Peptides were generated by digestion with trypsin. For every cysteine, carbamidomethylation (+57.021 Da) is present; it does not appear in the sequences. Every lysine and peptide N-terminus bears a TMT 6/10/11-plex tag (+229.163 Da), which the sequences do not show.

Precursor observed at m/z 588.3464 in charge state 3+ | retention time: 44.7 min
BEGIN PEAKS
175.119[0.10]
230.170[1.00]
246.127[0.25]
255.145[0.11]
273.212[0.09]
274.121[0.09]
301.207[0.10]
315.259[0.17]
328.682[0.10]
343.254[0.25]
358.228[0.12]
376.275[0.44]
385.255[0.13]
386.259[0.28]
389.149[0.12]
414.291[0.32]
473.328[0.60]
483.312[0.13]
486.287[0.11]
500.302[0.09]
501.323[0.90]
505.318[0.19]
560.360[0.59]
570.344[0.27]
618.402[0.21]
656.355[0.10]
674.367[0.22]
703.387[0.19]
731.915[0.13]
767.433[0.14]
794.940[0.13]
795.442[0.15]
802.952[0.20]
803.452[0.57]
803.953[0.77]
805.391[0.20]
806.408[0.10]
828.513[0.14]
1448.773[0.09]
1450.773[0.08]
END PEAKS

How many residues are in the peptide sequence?
Number of residues: 12.

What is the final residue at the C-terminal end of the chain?
Lysine, i.e. K.

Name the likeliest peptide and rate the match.
AGQTSMIARLEK
Estimated probability: 99%
Lower-ranked matches: n/a

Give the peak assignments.
230.170 -> whole tag | 273.212 -> a(1) | 301.207 -> b(1) | 358.228 -> b(2) | 376.275 -> y(1) | 486.287 -> b(3) | 505.318 -> y(2) | 618.402 -> y(3) | 656.355 -> b(5)-H2O | 674.367 -> b(5) | 731.915 -> y(11)++ | 828.513 -> y(5)-NH3

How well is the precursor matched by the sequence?
Using the theoretical m/z of 588.3465, one obtains an error of -0.2 ppm.

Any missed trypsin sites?
The count is 1, after R9.

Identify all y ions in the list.
y1, y2, y3 and y11.

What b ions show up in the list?
b1, b2, b3 and b5.